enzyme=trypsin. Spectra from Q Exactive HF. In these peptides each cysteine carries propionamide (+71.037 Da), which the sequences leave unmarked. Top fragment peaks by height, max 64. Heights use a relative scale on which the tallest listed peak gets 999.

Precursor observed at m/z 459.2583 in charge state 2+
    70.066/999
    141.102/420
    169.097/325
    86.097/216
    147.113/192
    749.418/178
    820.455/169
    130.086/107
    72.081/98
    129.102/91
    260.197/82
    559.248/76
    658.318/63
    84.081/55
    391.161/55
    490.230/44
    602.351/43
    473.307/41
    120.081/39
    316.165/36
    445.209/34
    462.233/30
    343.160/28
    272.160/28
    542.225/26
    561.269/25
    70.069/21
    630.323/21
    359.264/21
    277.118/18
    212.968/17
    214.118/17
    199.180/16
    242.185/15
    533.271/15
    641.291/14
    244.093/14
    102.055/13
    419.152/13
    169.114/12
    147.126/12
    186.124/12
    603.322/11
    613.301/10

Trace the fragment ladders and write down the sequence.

The neutral mass is 916.502 Da for the 2+ precursor at m/z 459.2583.

The y ladder begins at 19.018 (water plus a proton) and is read from the C-terminus:
y1 147.113: +128.095 = K
y2 260.197: +113.084 = L/I
y3 359.264: +99.067 = V
y4 473.307: +114.043 = N
y5 602.351: +129.044 = E
y6 749.418: +147.067 = F
y7 820.455: +71.037 = A
Gap between the last y ion and the whole peptide (MH+): 97.05 = P

b-ion ladder, read starting at the N-terminus, from a single proton (1.007):
b2 169.097: +168.090 = a gap, perhaps A + P
b3 316.165: +147.068 = F
b4 445.209: +129.044 = E
b5 559.248: +114.039 = N
b6 658.318: +99.070 = V
Spacing between the final b ion and MH+ minus water: 241.18 = a gap, perhaps K + L/I

The match is PAFENVLK (calculated mass 916.502 Da). Caveat: nothing in these steps tells L from I.

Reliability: 99%
Marked peaks:
ion	m/z
P immonium	70.066
a2	141.102
b2	169.097
L/I immonium	86.097
y1	147.113
y6	749.418
y7	820.455
y1-NH3	130.086
V immonium	72.081
y1-H2O	129.102
y2	260.197
b5	559.248
b6	658.318
K-NH3 immonium	84.081
internal-FEN	391.161
internal-FENV	490.230
y5	602.351
y4	473.307
F immonium	120.081
b3	316.165
b4	445.209
internal-ENV	343.160
b5-NH3	542.225
a6	630.323
y3	359.264
internal-FE	277.118
internal-NV	214.118
y2-H2O	242.185
b6-NH3	641.291
internal-EN	244.093
E immonium	102.055
internal-NV-CO	186.124